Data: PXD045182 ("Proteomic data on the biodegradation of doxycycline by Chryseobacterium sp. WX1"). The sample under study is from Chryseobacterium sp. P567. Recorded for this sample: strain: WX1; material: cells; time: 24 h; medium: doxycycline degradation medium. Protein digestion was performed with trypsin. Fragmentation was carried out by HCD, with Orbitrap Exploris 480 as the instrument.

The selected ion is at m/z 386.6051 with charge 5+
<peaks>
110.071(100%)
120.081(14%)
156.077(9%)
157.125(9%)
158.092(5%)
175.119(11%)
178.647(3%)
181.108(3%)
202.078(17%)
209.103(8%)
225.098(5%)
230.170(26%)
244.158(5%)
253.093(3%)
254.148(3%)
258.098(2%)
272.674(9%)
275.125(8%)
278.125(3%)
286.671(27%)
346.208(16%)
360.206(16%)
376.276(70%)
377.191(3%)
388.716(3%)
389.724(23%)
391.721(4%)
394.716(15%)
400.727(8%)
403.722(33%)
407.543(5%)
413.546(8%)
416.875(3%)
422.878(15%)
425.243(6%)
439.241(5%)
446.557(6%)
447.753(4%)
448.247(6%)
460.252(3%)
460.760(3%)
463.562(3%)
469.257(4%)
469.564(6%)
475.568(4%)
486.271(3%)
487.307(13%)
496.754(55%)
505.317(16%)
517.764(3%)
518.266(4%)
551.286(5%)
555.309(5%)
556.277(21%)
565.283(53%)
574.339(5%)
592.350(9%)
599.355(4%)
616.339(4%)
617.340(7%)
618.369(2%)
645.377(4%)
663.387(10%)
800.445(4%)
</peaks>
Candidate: (+229.16)-RGEFSADHHASEK(+229.16), 99%
Modifications: a TMT 6/10/11-plex tag on the N-terminus and a TMT 6/10/11-plex tag on K13; Molecular formula: C77[13C]8H131N23[15N]2O26; Monoisotopic mass: 1927.9906 Da; Matched intensity: 76%; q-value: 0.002; Measured neutral mass: 1927.989 Da; Order not shown by the fragments: R1-E3
Ions assigned: imm H at 110.071, imm F at 120.081, internal HA-28 at 181.108, internal HA at 209.103, internal DH-28 at 225.098, cleaved tag at 230.170, y2-18^2 at 244.158, internal DH at 253.093, internal HH at 275.125, b3^2 at 286.671, b4^2 at 360.206, y1 at 376.276, b8^3 at 377.191, y5-18^2 at 391.721, b5-18^2 at 394.716, y5^2 at 400.727, b5^2 at 403.722, b9^3 at 422.878, b6^2 at 439.241, b10^3 at 446.557, y6-18^2 at 460.252, y6^2 at 469.257, b11^3 at 475.568, y2-18 at 487.307, b7^2 at 496.754, y2 at 505.317, y7-18^2 at 517.764, b3-17 at 555.309, b8-18^2 at 556.277, b8^2 at 565.283, y3-18 at 574.339, y3 at 592.350, y4-18 at 645.377, y4 at 663.387, y5 at 800.445